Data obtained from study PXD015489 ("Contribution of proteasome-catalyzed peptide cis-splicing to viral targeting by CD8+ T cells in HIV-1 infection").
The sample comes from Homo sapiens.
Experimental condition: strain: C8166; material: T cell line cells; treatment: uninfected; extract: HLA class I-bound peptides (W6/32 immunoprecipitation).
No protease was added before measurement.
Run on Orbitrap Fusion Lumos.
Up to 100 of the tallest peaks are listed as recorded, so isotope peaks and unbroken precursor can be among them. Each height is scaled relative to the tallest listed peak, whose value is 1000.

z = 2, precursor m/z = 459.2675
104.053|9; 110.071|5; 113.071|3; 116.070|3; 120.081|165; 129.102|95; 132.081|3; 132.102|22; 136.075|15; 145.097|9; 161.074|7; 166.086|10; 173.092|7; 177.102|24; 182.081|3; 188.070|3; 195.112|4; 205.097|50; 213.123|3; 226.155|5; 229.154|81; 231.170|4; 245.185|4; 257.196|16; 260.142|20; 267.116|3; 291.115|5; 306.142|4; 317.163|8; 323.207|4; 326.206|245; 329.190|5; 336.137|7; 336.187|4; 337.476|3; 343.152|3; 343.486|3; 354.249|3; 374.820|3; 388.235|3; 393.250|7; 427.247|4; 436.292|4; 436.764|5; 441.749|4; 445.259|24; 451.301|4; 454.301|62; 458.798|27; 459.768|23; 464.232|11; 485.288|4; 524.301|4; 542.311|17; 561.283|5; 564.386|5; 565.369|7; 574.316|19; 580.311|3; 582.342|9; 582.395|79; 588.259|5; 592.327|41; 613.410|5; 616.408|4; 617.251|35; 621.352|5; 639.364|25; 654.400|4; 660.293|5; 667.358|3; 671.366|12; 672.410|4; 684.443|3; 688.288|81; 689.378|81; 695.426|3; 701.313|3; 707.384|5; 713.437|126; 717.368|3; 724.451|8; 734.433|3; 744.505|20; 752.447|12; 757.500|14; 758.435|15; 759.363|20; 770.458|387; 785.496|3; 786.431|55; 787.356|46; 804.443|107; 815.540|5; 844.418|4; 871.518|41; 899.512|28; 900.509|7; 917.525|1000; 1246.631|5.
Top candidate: FGMKKPPL (confident)
PTMs: none
Theoretical neutral mass: 916.5204 Da
Error: +0.0 ppm
Share of listed intensity explained: 76%
Annotated peaks:
917.53  precursor
770.46  y7
326.21  y3
120.08  immonium F
713.44  y6
689.38  b6
229.15  y2
582.40  y5
454.30  y4
786.43  b7
205.10  b2
592.33  b5
445.26  int(GMKK)
177.10  a2
132.10  y1
260.14  int(MK)
574.32  b5-H2O
257.20  int(KK)
758.44  a7
671.37  b6-H2O
464.23  b4
104.05  immonium M
317.16  int(GMK)
565.37  y5-NH3
336.14  b3
226.16  int(KP)
336.19  b6-H2O++
451.30  int(KKPP)
195.11  int(PP)
436.29  y4-H2O
323.21  int(KPP)
485.29  int(MKKP)
354.25  int(KKP)
388.24  int(MKK)